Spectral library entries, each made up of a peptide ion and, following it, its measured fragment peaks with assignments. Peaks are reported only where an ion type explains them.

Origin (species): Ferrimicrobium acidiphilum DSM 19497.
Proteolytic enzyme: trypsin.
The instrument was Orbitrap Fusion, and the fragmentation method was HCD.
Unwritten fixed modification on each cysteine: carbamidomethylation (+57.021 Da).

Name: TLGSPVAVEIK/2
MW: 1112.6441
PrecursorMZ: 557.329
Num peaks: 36
129.102 1 y(1)-H2O
143.118 2 int LG-CO
145.061 2 int GS
147.113 2 y(1)
171.113 1 int LG
187.144 99 a(2)
197.128 1 b(2)-H2O
215.139 28 b(2)
254.151 1 b(3)-H2O
258.146 1 int LGS
260.197 4 y(2)
268.166 2 int PVA
272.161 8 b(3)
300.156 1 int AVE
331.198 2 a(4)
341.182 5 b(4)-H2O
359.193 4 b(4)
367.234 2 int PVAV
371.230 4 y(3)-H2O
378.237 8 y(7)++
389.240 6 y(3)
412.749 2 y(8)-H2O++
413.242 2 y(8)-NH3++
421.754 1 y(8)++
441.258 4 y(9)-H2O++
488.309 6 y(4)
496.277 7 int PVAVE
548.326 2 prec-H2O++
559.346 8 y(5)
609.361 4 int PVAVEI
658.414 4 y(6)
755.467 48 y(7)
842.500 9 y(8)
881.510 7 y(9)-H2O
899.520 100 y(9)
1012.604 2 y(10)
Match confidence: 99%

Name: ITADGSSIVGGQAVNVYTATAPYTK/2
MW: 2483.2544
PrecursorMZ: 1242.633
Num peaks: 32
248.160 10 y(2)
362.171 7 int PYT
401.203 4 b(4)
508.277 85 y(4)
527.246 8 b(6)-H2O
579.314 28 y(5)
614.279 27 b(7)-H2O
632.291 12 b(7)
680.362 27 y(6)
717.376 7 a(8)
727.363 20 b(8)-H2O
745.375 11 b(8)
751.401 20 y(7)
826.430 13 b(9)-H2O
844.444 11 b(9)
852.447 25 y(8)
958.486 6 b(11)
1015.510 48 y(9)
1086.556 5 b(12)
1114.579 12 y(10)
1157.587 7 b(13)
1228.620 41 y(11)
1327.687 30 y(12)
1398.727 33 y(13)
1469.753 6 b(16)
1583.807 28 y(15)
1584.811 31 y(15) iso1
1623.809 12 y(16)-NH3
1640.826 100 y(16)
1739.894 60 y(17)
1852.992 7 y(18)
1853.985 12 y(18) iso1
Match confidence: 99%